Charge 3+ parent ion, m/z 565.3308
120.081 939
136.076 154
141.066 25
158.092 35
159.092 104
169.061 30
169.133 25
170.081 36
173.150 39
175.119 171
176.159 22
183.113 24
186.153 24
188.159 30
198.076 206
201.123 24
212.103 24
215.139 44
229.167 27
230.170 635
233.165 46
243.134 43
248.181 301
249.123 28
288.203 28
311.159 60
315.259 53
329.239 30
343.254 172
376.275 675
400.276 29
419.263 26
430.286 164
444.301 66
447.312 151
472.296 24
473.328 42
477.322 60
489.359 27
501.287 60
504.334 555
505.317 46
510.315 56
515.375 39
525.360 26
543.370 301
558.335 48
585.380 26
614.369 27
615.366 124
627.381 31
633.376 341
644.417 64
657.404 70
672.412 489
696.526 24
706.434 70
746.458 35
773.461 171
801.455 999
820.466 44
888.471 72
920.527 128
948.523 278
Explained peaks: 376.275 y1, 447.312 y2, 504.334 y3, 633.376 y4, 746.458 y5, 343.254 b1, 430.286 b2, 543.370 b3, 672.412 b4, 801.455 b5, 948.523 b6, 615.366 y4-18, 525.360 b3-18, 315.259 a1, 515.375 a3, 644.417 a4, 773.461 a5, 920.527 a6, 183.113 internal SL-18, 201.123 internal SL, 215.139 internal LE-28, 243.134 internal LE, 120.081 immonium F, 230.170 cleaved tag
Best candidate: (tmt)-LSLEEFIEGAK(tmt) (near certain)
Modifications: a TMT 6/10/11-plex tag on the N-terminus and a TMT 6/10/11-plex tag on K11
Error: +0.1 ppm
Bonds covered: 10 of 10
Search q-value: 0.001

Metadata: Sample details: organism: Eulimnogammarus verrucosus; material: whole body; mixed conditions: heat shock (24.6 °C, 24 h), control 6 °C before and after exposition, pooled reference. Digestion was done with trypsin. Data were collected on Q Exactive. Where isotope peaks gave a fragment's charge, it was converted to its singly charged m/z.